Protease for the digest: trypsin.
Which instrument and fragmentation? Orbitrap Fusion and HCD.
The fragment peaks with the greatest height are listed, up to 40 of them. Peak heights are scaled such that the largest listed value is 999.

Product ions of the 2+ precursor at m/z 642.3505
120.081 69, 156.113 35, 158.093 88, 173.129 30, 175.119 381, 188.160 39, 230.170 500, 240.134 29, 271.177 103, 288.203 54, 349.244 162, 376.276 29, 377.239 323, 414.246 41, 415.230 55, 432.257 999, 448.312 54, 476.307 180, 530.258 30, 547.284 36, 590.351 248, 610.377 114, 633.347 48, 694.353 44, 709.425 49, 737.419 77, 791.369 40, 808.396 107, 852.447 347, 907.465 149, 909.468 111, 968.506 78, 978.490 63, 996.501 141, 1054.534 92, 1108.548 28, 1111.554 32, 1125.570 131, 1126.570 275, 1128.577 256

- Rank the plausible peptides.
  - (tmt)-FVNFDGSLR (99%)

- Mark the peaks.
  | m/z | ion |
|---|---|
| 120.081 | imm. F |
| 158.093 | y(1)-17 |
| 175.119 | y(1) |
| 230.170 | cleaved tag |
| 271.177 | y(2)-17 |
| 288.203 | y(2) |
| 349.244 | a(1) |
| 377.239 | b(1) |
| 414.246 | y(4)-18 |
| 415.230 | y(4)-17 |
| 432.257 | y(4) |
| 448.312 | a(2) |
| 476.307 | b(2) |
| 530.258 | y(5)-17 |
| 547.284 | y(5) |
| 590.351 | b(3) |
| 633.347 | precursor-18^2 |
| 694.353 | y(6) |
| 709.425 | a(4) |
| 737.419 | b(4) |
| 791.369 | y(7)-17 |
| 808.396 | y(7) |
| 852.447 | b(5) |
| 907.465 | y(8) |
| 909.468 | b(6) |
| 968.506 | a(7) |
| 978.490 | b(7)-18 |
| 996.501 | b(7) |

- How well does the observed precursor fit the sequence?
  Calculated m/z 642.3509 implies an error of -0.6 ppm.

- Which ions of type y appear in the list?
  y1, y2, y4, y5, y6, y7 and y8.

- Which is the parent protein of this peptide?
  Acyl-coenzyme A oxidase 1 (Acox1, Q7KML2), residues 477 to 485.

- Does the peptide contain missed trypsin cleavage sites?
  No missed sites.